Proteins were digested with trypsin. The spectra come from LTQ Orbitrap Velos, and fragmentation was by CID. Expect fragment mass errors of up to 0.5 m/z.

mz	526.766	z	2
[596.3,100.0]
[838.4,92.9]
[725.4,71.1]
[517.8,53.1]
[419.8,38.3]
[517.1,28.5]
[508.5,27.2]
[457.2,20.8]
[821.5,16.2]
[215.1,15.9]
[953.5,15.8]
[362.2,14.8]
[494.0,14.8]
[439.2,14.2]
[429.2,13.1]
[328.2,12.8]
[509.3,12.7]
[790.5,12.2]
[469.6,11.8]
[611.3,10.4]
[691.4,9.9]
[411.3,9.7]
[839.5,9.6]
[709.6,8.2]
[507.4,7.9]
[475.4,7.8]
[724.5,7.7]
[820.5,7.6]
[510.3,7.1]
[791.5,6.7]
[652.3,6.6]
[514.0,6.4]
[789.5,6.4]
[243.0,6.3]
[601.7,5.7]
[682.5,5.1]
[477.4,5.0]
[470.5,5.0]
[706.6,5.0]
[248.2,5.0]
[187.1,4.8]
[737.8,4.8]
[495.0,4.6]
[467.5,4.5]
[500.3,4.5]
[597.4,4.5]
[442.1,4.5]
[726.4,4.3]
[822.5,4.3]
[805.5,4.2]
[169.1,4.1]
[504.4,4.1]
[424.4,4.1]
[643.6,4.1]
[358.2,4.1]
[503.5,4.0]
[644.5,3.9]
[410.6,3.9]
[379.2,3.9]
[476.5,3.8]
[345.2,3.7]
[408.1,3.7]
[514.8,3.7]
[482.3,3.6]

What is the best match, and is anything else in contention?
VDLEAYNTK
Match confidence: secure
Not ruled out: none

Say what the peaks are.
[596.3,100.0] [y5]
[838.4,92.9] [y7]
[725.4,71.1] [y6]
[517.8,53.1] [precursor-H2O++]
[419.8,38.3] [y7++]
[517.1,28.5] [none]
[508.5,27.2] [none]
[457.2,20.8] [b4]
[821.5,16.2] [y7-NH3]
[215.1,15.9] [b2]
[953.5,15.8] [y8]
[362.2,14.8] [y3]
[494.0,14.8] [none]
[439.2,14.2] [b4-H2O]
[429.2,13.1] [a4]
[328.2,12.8] [b3]
[509.3,12.7] [none]
[790.5,12.2] [none]
[469.6,11.8] [none]
[611.3,10.4] [none]
[691.4,9.9] [b6]
[411.3,9.7] [none]
[839.5,9.6] [y7 isotope]
[709.6,8.2] [none]
[507.4,7.9] [y4-H2O]
[475.4,7.8] [none]
[724.5,7.7] [none]
[820.5,7.6] [y7-H2O]
[510.3,7.1] [none]
[791.5,6.7] [none]
[652.3,6.6] [none]
[514.0,6.4] [none]
[789.5,6.4] [none]
[243.0,6.3] [none]
[601.7,5.7] [none]
[682.5,5.1] [none]
[477.4,5.0] [y8++]
[470.5,5.0] [none]
[706.6,5.0] [none]
[248.2,5.0] [y2]
[187.1,4.8] [a2]
[737.8,4.8] [none]
[495.0,4.6] [none]
[467.5,4.5] [none]
[500.3,4.5] [a5]
[597.4,4.5] [y5 isotope]
[442.1,4.5] [none]
[726.4,4.3] [y6 isotope]
[822.5,4.3] [y7-NH3 isotope]
[805.5,4.2] [b7]
[169.1,4.1] [none]
[504.4,4.1] [none]
[424.4,4.1] [none]
[643.6,4.1] [none]
[358.2,4.1] [none]
[503.5,4.0] [none]
[644.5,3.9] [none]
[410.6,3.9] [none]
[379.2,3.9] [none]
[476.5,3.8] [none]
[345.2,3.7] [y3-NH3]
[408.1,3.7] [none]
[514.8,3.7] [none]
[482.3,3.6] [none]

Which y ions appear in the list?
y2, y3, y5, y6, y7 and y8.

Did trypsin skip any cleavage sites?
None present.

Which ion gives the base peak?
The ion observed at m/z 596.3 is y5. It represents the last 5 residues (AYNTK), charge 1+.